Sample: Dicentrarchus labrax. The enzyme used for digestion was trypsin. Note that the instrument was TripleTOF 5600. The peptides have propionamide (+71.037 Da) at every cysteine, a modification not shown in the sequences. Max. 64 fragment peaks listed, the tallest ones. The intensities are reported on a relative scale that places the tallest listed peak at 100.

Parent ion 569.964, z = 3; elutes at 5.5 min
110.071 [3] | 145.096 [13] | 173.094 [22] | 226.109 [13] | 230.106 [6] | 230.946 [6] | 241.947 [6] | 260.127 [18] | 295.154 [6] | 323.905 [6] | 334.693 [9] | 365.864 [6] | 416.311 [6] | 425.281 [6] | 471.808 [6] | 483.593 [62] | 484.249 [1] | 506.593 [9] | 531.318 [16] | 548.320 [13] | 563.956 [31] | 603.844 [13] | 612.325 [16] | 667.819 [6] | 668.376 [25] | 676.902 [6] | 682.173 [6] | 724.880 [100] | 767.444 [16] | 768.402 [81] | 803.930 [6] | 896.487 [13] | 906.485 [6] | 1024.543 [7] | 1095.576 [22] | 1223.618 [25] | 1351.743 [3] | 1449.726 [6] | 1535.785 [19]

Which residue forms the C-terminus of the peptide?
It is arginine (R).

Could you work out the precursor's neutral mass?
Subtract 1.00728 from the m/z and multiply the result by 3: 1706.870 Da.

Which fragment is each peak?
531.318 y4
668.376 y5
334.693 y5²⁺
767.444 y6
896.487 y7
1024.543 y8
1095.576 y9
1223.618 y10
612.325 y10²⁺
724.880 y12²⁺
1535.785 y13
768.402 y13²⁺
803.930 y14²⁺
173.094 b2
260.127 b3
145.096 a2
563.956 parent-H2O³⁺
110.071 H immonium

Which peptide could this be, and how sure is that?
{"TASPQQAQEVHDKLR": "99%"}

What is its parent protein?
Triosephosphate isomerase (tpi1b, A0A8C4EEL3), residues 174 to 188.

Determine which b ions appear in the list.
b2 and b3.

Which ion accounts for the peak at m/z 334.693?
The ion y5²⁺ accounts for m/z 334.693: the last 5 residues (HDKLR), charge 2+.

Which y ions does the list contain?
y4, y5, y6, y7, y8, y9, y10, y12, y13 and y14.